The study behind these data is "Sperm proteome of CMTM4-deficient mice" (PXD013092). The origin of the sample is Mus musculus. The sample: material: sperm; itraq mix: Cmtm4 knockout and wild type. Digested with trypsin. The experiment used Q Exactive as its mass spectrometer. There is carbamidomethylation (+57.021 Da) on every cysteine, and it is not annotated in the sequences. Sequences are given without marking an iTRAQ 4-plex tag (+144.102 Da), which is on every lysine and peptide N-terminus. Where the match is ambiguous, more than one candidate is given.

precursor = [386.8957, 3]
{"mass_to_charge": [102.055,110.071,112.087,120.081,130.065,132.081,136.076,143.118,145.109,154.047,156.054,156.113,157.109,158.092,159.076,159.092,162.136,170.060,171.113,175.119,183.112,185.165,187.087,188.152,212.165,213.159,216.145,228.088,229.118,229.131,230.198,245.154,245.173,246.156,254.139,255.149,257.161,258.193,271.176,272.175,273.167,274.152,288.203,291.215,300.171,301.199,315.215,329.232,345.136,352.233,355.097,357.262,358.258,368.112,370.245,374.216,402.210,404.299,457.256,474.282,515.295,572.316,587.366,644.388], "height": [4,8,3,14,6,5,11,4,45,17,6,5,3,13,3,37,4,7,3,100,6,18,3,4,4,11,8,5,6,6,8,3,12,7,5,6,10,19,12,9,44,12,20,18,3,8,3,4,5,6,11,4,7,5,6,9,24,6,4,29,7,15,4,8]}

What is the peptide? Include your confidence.
QELGLWLR, confident, 99%

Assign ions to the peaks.
E immonium (102.055), R-17 immonium (112.087), LG-28 internal (143.118), whole tag (145.109), y1-18 (157.109), y1-17 (158.092), W immonium (159.092), LG internal (171.113), y1 (175.119), y3-17^2 (229.131), a1 (245.173), y2-17 (271.176), LW-28 internal (272.175), b1 (273.167), y2 (288.203), LW internal (300.171), a2 (374.216), b2 (402.210), y3-17 (457.256), y3 (474.282), b3 (515.295), b4 (572.316), y4 (587.366), y5 (644.388)

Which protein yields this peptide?
Phenylethanolamine N-methyltransferase (Pnmt, P40935), residues 119 to 126.

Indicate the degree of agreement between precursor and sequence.
The calculated value is m/z 386.8966, and the resulting error is -2.2 ppm.

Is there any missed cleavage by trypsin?
No.